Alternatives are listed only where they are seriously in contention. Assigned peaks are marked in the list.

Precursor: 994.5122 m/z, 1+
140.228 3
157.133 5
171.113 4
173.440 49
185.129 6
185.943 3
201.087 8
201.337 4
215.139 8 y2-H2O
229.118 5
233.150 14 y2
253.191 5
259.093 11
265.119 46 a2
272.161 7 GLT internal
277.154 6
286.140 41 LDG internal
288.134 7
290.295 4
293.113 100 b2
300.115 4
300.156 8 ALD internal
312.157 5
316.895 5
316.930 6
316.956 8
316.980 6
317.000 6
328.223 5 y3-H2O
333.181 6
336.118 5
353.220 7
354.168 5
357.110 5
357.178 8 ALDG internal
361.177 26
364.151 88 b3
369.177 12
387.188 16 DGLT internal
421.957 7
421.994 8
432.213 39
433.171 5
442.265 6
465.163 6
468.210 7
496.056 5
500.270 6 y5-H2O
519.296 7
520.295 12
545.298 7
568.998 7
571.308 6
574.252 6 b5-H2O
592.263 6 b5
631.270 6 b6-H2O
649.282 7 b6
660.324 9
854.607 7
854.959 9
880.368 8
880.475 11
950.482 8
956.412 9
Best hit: YEALDGLTI, secure
Modified residues: none | Intensity explained: 47% | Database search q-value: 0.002 | Source protein: Calpain-6 (CAPN6, Q9Y6Q1) | Position in protein: 174-182 | Precursor neutral mass: 993.505 Da | Stretches of unproven order: Y1-E2, L4-D5, T8-I9

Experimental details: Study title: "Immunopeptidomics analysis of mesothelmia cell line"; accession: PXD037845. Sampled organism(s): Homo sapiens. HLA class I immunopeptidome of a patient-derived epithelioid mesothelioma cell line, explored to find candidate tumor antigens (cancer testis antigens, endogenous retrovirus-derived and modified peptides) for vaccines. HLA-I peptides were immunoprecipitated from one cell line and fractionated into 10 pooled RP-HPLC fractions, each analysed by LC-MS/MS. There was no protease digestion in this experiment. Analysis was carried out on Orbitrap Fusion.